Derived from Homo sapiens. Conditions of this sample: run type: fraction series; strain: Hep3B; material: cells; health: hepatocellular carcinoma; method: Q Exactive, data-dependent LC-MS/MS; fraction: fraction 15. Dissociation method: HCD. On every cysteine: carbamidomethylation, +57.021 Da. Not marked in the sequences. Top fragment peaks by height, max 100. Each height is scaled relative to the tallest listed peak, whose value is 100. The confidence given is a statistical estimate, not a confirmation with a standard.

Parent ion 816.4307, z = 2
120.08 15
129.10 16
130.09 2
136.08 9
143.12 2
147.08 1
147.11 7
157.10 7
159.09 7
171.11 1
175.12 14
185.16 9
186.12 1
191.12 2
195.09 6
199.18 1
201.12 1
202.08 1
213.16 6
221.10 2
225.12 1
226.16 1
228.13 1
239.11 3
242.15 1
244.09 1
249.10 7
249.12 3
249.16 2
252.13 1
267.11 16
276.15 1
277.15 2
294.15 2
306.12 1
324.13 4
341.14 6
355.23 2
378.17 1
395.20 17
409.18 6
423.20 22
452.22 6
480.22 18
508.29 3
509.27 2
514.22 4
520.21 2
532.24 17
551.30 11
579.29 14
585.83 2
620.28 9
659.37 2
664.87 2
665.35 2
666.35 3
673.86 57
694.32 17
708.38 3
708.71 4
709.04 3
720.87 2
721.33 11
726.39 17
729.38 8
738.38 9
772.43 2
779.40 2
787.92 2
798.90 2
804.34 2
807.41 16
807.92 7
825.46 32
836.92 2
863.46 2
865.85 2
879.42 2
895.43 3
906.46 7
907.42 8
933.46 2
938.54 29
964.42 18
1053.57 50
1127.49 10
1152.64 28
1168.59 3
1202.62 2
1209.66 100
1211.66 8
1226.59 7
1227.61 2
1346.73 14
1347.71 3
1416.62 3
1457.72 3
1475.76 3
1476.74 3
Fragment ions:
175.12 → y(1) +R
508.29 → y(4) +SFV
726.39 → y(6) +FA
825.46 → y(7) +V
938.54 → y(8) +I
1053.57 → y(9) +D
1152.64 → y(10) +V
1209.66 → y(11) +G
1346.73 → y(12) +H
673.86 → y(12)^2+
1475.76 → y(13) +E
738.38 → y(13)^2+
787.92 → y(14)^2+ +V
157.10 → b(2) +GV
423.20 → b(4) +EH
480.22 → b(5) +G
579.29 → b(6) +V
694.32 → b(7) +D
807.41 → b(8) +I
906.46 → b(9) +V
1457.72 → b(14)
729.38 → b(14)^2+
708.38 → y(6)-18
664.87 → y(12)-18^2+
665.35 → y(12)-17^2+
779.40 → y(14)-17^2+
395.20 → b(8)-18^2+
129.10 → a(2)
452.22 → a(5)
551.30 → a(6)
807.92 → precursor-17^2+
185.16 → internal-IV-28
195.09 → internal-HG
213.16 → internal-IV
239.11 → internal-EH-28
249.10 → internal-EH-18
267.11 → internal-EH
294.15 → internal-HGV
306.12 → internal-EHG-18
324.13 → internal-EHG
409.18 → internal-HGVD
120.08 → immonium F
First choice: GVEHGVDIVFASFVR
Match confidence: very high
Mods: none
Molecular formula: C75H114N20O21
Error: +0.1 ppm